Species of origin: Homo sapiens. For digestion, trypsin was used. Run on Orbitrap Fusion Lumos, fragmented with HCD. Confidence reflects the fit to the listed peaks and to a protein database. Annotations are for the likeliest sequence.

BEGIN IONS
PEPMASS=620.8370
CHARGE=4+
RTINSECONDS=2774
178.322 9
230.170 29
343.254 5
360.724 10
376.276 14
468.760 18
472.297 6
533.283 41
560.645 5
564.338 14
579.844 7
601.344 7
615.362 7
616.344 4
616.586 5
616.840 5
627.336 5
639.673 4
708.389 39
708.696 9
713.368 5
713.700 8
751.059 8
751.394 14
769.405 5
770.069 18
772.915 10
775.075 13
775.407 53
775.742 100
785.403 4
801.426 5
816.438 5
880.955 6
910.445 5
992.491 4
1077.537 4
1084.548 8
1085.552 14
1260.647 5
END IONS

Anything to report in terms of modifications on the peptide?
Yes, it carries a TMT 6/10/11-plex tag on the N-terminus, a TMT 6/10/11-plex tag on K6 and a TMT 6/10/11-plex tag on K16.

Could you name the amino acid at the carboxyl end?
K = lysine.

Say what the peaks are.
376.276 y_1+; 564.338 y_3+; 360.724 y_4++; 468.760 y_6++; 533.283 y_7++; 560.645 y_11+++; 627.336 y_13+++; 713.368 y_15+++; 343.254 b_1+; 472.297 b_2+; 601.344 b_3+; 801.426 b_5+; 579.844 b_6++; 615.362 b_7++; 708.389 b_9++; 772.915 b_10++; 816.438 b_11++; 880.955 b_12++; 639.673 b_13+++; 616.344 parent-H2O++++; 616.586 parent-NH3++++; 230.170 intact tag; 616.840 parent-NH3++++ isotope; 713.700 y_15+++ isotope

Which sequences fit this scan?
(+229.16)-LEEAEK(+229.16)AADESERGMK(+229.16) (99%)

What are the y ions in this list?
y1, y3, y4, y6, y7, y11, y13 and y15.

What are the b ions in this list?
b1, b2, b3, b5, b6, b7, b9, b10, b11, b12 and b13.